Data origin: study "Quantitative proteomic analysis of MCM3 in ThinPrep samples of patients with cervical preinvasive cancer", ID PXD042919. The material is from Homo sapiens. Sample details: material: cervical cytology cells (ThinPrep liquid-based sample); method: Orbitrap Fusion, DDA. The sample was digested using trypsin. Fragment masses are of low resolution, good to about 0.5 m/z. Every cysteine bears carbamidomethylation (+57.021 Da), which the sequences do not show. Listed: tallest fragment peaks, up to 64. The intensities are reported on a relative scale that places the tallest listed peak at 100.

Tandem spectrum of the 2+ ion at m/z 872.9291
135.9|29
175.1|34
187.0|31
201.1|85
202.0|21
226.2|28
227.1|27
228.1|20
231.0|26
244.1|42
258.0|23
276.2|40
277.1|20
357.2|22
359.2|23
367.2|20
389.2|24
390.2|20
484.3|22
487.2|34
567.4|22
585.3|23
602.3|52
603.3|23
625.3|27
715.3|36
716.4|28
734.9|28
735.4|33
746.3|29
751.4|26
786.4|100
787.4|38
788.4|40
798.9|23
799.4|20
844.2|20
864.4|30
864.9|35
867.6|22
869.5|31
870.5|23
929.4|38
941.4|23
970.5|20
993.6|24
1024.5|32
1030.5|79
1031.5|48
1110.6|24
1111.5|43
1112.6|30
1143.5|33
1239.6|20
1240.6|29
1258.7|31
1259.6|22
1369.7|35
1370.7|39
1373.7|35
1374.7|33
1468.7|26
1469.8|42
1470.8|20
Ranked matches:
1. AGDKDDITE(me)PAVCALR | probable
Precursor mass error: -1.4 ppm | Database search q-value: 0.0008 | Protein: Junction plakoglobin (JUP, P14923) | Protein positions: 445-460 | Species: Homo sapiens | Order not shown by the fragments: A1-D3, P10-C13, A14-L15
Fragment assignments: {"y1": 175.1, "b3-H2O": 226.2, "b3": 244.1, "y3": 359.2, "b5": 487.2, "b6-NH3": 585.3, "b6": 602.3, "b6 iso1": 603.3, "b7": 715.3, "y13²⁺": 751.4, "y7": 786.4, "y7 iso1": 787.4, "parent-NH3²⁺": 864.9, "y8": 929.4, "b9-H2O": 941.4, "y9": 1030.5, "y9 iso1": 1031.5, "b11-NH3": 1110.6, "y10": 1143.5, "y11-H2O": 1240.6, "y11": 1258.7, "y11 iso1": 1259.6, "y12": 1373.7, "y12 iso1": 1374.7}